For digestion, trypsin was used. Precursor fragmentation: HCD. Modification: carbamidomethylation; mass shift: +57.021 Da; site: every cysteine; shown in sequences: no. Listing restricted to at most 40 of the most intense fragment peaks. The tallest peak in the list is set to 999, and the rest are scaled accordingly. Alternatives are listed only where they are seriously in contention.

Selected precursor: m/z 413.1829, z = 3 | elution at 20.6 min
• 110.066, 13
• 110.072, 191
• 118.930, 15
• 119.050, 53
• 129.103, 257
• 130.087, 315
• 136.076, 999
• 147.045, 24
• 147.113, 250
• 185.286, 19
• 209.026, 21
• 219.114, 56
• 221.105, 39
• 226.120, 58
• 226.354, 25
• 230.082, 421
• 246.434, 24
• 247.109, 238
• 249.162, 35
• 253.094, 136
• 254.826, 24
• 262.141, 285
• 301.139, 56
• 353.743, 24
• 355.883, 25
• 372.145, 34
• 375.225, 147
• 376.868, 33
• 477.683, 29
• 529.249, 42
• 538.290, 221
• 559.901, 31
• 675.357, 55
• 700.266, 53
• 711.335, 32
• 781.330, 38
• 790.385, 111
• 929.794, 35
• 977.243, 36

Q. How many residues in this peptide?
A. The peptide is 9 residues long.

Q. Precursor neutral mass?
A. The value is 1236.527 Da, the product of (m/z − 1.00728) and 3.

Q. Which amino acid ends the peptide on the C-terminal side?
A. The residue is lysine (K).

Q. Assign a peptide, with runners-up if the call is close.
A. YM[Oxidation]HDHYLDK
Match confidence: 99%

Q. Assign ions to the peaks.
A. y1 = 147.113 | y2 = 262.141 | y3 = 375.225 | y4 = 538.290 | y5 = 675.357 | y6 = 790.385 | y1-18 = 129.103 | y1-17 = 130.087 | b2-64 = 247.109 | int HD = 253.094 | immonium H = 110.072 | immonium Y = 136.076

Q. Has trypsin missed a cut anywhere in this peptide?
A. No.

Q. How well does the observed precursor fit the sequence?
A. Against the calculated m/z of 413.1817, the error is +2.8 ppm.

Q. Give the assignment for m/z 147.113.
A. The ion y1 gives the peak at m/z 147.113; it corresponds to the last residue (K), charge 1+.